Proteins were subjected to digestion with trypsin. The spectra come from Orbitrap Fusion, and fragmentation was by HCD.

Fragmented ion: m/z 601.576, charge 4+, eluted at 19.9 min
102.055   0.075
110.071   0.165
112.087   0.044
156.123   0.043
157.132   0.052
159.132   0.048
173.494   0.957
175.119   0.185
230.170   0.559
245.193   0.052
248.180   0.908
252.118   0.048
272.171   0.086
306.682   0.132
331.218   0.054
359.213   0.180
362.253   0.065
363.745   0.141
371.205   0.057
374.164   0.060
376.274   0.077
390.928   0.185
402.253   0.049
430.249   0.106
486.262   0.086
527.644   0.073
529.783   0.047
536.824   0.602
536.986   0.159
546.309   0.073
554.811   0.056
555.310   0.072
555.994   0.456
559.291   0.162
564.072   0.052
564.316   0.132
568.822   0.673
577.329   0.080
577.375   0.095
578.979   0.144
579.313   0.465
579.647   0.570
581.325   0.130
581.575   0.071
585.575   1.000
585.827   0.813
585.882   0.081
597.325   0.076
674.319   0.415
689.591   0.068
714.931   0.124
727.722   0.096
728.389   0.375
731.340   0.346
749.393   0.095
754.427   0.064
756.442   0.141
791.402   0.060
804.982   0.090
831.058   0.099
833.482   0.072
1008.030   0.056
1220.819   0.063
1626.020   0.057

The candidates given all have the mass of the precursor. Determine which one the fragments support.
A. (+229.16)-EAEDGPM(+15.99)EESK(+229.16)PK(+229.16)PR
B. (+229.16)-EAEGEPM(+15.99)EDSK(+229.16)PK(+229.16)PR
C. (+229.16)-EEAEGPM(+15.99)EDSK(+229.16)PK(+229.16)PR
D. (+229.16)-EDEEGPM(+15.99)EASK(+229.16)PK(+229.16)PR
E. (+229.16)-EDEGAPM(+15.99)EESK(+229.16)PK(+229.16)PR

Chosen: A ((+229.16)-EAEDGPM(+15.99)EESK(+229.16)PK(+229.16)PR). Matched b and y ions per candidate: 11 for A, 8 for B, 7 for C, 6 for D and 8 for E.

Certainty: very high, 99%
Assigned peaks: 102.055 Imm-E, 112.087 Imm-R-NH3, 175.119 y1, 230.170 whole tag, 272.171 y2, 331.218 a1, 359.213 b1, 363.745 y4 2+, 390.928 y6 3+, 402.253 a2, 430.249 b2, 559.291 b3, 577.329 y11 3+, 577.375 y6-NH3 2+, 585.575 p-CH4SO 4+, 585.827 p-CH4SO 4+ isotope, 674.319 b4, 714.931 y8 2+, 731.340 b5